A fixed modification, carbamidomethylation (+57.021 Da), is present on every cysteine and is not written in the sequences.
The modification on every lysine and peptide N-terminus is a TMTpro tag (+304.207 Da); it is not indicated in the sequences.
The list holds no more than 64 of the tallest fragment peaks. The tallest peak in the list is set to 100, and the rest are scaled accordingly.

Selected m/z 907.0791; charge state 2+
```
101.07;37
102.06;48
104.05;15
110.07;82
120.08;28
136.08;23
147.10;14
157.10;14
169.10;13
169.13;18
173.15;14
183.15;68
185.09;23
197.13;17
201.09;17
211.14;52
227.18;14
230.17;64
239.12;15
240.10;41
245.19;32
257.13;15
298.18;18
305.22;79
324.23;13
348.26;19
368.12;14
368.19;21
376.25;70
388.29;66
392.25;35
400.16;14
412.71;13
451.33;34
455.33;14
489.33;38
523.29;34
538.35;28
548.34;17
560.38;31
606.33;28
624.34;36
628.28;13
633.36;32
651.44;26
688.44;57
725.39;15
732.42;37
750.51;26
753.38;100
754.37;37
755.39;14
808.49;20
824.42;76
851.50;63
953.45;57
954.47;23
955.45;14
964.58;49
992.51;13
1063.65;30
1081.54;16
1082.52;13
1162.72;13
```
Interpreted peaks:
  451.33 y1
  538.35 y2
  651.44 y3
  750.51 y4
  376.25 b1
  489.33 b2
  560.38 b3
  688.44 b4
  851.50 b5
  964.58 b6
  1063.65 b7
  1162.72 b8
  348.26 a1
  101.07 Q immonium
  136.08 Y immonium
  305.22 tag ion
Peptide call: ALAQYLVVLSK [99%]
Formula: C73[13C]14H147N15[15N]4O21 | Monoisotopic mass: 1812.1370 Da | Bonds covered: 10 of 10 | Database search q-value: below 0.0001 | Organism: Mus musculus | Neutral mass: 1812.144 Da | Order not fixed by the main ion series: none

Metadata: The biological source of the sample is Mus musculus. Recorded for this sample: material: medial prefrontal cortex. Digestion enzyme: trypsin. MS used: Orbitrap Fusion Lumos.